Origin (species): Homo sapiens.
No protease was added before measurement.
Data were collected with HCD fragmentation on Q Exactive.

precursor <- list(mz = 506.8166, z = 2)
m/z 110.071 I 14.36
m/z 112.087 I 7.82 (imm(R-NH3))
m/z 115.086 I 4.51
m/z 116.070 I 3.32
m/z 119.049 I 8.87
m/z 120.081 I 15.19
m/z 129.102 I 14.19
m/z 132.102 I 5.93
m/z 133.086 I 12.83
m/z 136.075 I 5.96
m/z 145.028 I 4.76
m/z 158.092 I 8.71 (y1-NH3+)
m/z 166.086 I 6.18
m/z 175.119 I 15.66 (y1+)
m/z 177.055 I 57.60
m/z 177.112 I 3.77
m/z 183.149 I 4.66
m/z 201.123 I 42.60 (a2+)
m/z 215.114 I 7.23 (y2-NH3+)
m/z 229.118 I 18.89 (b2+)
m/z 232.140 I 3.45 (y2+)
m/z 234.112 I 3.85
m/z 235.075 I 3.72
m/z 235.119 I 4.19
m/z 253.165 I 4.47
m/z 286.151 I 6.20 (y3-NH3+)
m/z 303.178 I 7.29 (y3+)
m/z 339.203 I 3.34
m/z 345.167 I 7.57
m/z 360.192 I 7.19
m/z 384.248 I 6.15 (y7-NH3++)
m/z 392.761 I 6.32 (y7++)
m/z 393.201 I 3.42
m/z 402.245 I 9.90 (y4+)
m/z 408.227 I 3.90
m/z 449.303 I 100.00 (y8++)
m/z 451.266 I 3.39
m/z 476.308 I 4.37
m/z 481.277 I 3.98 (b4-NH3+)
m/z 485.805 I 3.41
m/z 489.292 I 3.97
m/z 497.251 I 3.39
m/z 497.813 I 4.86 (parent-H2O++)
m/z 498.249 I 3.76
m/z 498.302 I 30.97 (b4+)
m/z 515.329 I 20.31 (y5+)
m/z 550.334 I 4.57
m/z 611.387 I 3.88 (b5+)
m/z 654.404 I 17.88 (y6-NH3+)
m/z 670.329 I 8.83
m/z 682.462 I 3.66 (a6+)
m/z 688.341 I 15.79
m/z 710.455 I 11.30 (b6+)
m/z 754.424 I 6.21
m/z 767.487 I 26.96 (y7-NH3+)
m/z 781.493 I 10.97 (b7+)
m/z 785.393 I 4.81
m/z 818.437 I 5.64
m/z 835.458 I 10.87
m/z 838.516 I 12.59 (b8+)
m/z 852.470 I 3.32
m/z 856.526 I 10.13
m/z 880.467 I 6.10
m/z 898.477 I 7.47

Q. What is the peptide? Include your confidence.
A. DILRLVAGR
Match confidence: secure, 99%

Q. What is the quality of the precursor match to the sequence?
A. The expected m/z is 506.8167, making the error -0.3 ppm.

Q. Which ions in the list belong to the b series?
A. b2, b4, b5, b6, b7 and b8.